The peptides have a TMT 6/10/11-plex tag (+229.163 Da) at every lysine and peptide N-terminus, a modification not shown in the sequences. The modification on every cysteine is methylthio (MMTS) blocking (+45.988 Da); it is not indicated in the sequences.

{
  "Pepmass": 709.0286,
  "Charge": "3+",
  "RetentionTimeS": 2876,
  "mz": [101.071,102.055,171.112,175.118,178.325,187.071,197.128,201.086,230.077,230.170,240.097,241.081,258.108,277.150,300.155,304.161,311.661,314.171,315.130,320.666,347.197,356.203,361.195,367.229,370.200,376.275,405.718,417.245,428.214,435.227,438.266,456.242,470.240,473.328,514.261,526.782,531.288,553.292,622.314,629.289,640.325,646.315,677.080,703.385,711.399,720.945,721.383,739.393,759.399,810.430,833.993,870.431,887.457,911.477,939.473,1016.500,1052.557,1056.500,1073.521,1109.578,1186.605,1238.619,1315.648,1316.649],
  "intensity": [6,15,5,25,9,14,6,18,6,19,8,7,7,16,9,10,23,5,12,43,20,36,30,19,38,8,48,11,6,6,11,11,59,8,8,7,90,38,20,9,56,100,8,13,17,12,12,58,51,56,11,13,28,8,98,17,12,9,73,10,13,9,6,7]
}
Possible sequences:
* HADSVAELGEQIDNLQ[Deamidated]R, probability 0.99
Precursor mass error: -0.5 ppm
Matched intensity: 90%
Measured neutral mass: 2124.064 Da
Peaks accounted for: [(101.07, "Imm-Q"), (102.06, "Imm-E"), (171.11, "internal VA"), (175.12, "y1"), (187.07, "internal AD"), (201.09, "internal AE"), (230.08, "internal DN"), (230.17, "intact tag"), (240.10, "internal EQ-18"), (258.11, "internal EQ"), (277.15, "b3^2"), (300.16, "internal VAE"), (304.16, "y2"), (311.66, "b4-18^2"), (314.17, "internal AEL"), (315.13, "internal GEQ"), (320.67, "b4^2"), (361.20, "b5-18^2"), (367.23, "b1"), (370.20, "b5^2"), (405.72, "b6^2"), (417.25, "y3"), (428.21, "internal LGEQ"), (435.23, "y7-18^2"), (438.27, "b2"), (456.24, "internal IDNL"), (470.24, "b7^2"), (514.26, "y4-17"), (526.78, "b8^2"), (531.29, "y4"), (553.29, "b3"), (622.31, "b4-18"), (629.29, "y5-17"), (640.33, "b4"), (646.32, "y5"), (711.40, "a5"), (721.38, "b5-18"), (739.39, "b5"), (759.40, "y6"), (810.43, "b6"), (870.43, "y7-17"), (887.46, "y7"), (911.48, "a7"), (939.47, "b7"), (1016.50, "y8"), (1052.56, "b8"), (1056.50, "y9-17"), (1073.52, "y9"), (1109.58, "b9"), (1186.61, "y10"), (1238.62, "b10"), (1315.65, "y11"), (1316.65, "y11 iso1")]

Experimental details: Species of origin: Mus musculus. Recorded for this sample: strain: C57BL/6J; material: quadriceps muscle; extract: TiO2 phosphopeptide enrichment (acetyl-lysine flow-through); sex: female; mixed groups: young, aged, aged + Corylin, pooled reference. Proteins were digested with trypsin. Instrument for these spectra: Orbitrap Fusion Lumos.